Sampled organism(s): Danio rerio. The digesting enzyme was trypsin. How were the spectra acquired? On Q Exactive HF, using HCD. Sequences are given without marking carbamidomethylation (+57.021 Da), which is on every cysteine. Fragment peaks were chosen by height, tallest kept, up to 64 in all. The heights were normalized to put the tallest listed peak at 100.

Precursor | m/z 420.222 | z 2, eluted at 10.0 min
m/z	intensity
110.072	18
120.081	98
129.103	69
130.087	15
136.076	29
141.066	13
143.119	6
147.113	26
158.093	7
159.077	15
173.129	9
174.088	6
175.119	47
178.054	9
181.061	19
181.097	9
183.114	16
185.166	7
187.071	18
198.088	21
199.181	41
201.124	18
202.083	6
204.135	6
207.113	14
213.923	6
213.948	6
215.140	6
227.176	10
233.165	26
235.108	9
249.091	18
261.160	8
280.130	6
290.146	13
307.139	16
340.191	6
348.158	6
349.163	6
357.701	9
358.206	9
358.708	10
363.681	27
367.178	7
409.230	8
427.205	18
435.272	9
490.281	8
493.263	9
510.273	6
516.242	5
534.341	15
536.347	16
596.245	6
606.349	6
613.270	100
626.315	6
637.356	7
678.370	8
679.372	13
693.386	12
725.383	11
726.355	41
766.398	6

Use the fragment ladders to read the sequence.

Precursor: m/z 420.222; charge: 2+; neutral mass: 838.429 Da.

The y series goes from the C-terminus, and its starting value is water plus a proton (19.018):
y1 175.119: +156.101 = R
y2 290.146: +115.027 = D
y3 427.205: +137.059 = H
y 613.270: +186.065 = a gap that may be W, or A + D, or E + G (this step gives no order)
y 726.355: +113.085 = L/I
The gap from the last y ion to the whole peptide (MH+) is 113.08, which corresponds to L/I

Reading, N- to C-terminus: LL<186.065>HDR (unresolved stretches are given as masses). L stands for leucine or isoleucine, which have the same mass.

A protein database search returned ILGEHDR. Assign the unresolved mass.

GE accounts for the 186.065 gap (calc. 186.064).
Calculated mass 838.430 Da; observed 838.429 Da.

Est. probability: 98%
Peaks accounted for:
H immonium 110.072
y1-NH3 158.093
y1 175.119
a2 199.181
b2 227.176
y2 290.146
y5^2+ 307.139
y6^2+ 363.681
y3 427.205
y5-NH3 596.245
y5 613.270
y6 726.355